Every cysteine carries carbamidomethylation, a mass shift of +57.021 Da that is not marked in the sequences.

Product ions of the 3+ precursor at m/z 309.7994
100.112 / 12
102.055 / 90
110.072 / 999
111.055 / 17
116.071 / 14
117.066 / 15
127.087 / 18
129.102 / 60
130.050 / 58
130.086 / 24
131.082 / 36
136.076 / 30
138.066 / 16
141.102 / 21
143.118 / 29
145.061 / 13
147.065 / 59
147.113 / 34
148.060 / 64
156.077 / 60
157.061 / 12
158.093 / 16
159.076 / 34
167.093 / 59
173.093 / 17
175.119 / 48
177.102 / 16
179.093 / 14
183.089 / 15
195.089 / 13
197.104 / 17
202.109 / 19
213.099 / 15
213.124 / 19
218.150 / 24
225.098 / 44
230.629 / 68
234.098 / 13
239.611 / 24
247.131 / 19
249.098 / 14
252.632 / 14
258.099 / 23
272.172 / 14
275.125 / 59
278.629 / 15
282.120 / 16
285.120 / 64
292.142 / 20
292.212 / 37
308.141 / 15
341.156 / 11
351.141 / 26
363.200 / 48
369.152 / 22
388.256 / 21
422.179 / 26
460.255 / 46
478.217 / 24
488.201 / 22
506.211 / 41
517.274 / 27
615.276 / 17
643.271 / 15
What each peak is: imm H at 110.072; imm E at 102.055; y2+ at 285.120; y1+ at 148.060; HH internal at 275.125; y1-H2O+ at 130.050; b2+ at 225.098; b5+ at 506.211; y3+ at 422.179; b4-H2O+ at 351.141; a5+ at 478.217; b4+ at 369.152; b5-H2O+ at 488.201; HH-CO internal at 247.131; a2+ at 197.104; a6+ at 615.276; b3+ at 282.120; b6+ at 643.271; SG-CO internal at 117.066; SG internal at 145.061; a4+ at 341.156
Ranked matches:
- HSGSHHHE (99%)
Calculated monoisotopic mass: 926.3743 Da
Intensity explained: 59%
Cleavages seen: 6 of 7
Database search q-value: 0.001
Protein match: Filaggrin (FLG, P20930)
Position in protein: 2205-2212
Termini: one end was not made by the enzyme
Order taken from the database: H1-S2

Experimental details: Sample source (organism): Homo sapiens. Peptides were generated by digestion with trypsin. Instrument: Q Exactive (fragmentation by HCD).